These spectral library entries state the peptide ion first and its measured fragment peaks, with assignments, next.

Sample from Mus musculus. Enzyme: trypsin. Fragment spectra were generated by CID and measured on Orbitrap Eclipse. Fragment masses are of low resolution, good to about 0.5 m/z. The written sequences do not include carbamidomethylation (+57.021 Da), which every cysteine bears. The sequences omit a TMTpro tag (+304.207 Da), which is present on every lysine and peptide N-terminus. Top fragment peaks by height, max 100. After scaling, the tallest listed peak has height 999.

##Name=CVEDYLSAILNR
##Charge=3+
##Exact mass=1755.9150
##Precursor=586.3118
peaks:
175.07	40;
255.05	22;
272.20	72 "y2-NH3";
289.23	342 "y2";
337.24	26 "y6(2+)";
346.06	24;
347.27	23;
364.13	22;
384.32	20;
385.09	75;
390.45	27;
393.87	62 "y7(2+)";
402.40	472 "y3";
404.82	56;
418.44	47;
450.54	22;
451.47	33;
452.34	19;
465.45	21;
466.42	73;
467.68	27;
472.33	97;
475.35	41 "y8(2+)";
478.33	24;
483.58	20;
485.41	21;
486.35	611 "b5(2+)";
487.07	25;
487.62	21;
489.48	54;
496.04	20;
498.23	39;
515.39	501 "y4";
516.44	30 "y4+i";
519.76	32;
521.08	33;
524.62	28;
529.21	39;
532.73	18;
533.73	66;
536.93	38;
538.68	19;
540.06	20;
542.18	35;
542.91	999 "b6(2+)";
544.15	30;
545.41	24;
548.73	19;
549.48	18;
552.51	27;
555.59	27;
558.36	26;
560.01	101;
560.71	48;
563.11	24;
564.33	90 "b2";
568.42	111 "y5-H2O";
569.37	88;
570.81	28;
572.35	57;
574.59	148;
577.48	220 "b7-H2O(2+)";
611.81	23;
612.29	27;
612.94	830 "b8-H2O(2+)";
621.43	26;
621.83	138 "b8(2+)";
622.32	18;
631.26	48;
637.90	34;
638.43	34;
655.41	56;
656.44	87 "y6-NH3";
669.41	32;
673.46	696 "y6";
674.39	125 "y6+i";
678.35	878 "b9(2+)";
679.35	65;
693.35	81 "b3";
694.95	47;
734.30	19;
734.97	695 "b10(2+)";
735.58	48;
738.29	22;
744.24	18;
768.45	35;
769.40	30;
786.56	118 "y7";
787.85	18;
792.02	21;
792.54	21;
808.44	336 "b4";
809.74	22;
949.53	24 "y8";
970.41	27;
971.51	472 "b5";
972.51	19 "b5+i";
1064.56	29 "y9";
1084.34	21;
1084.79	26
Match probability: 99%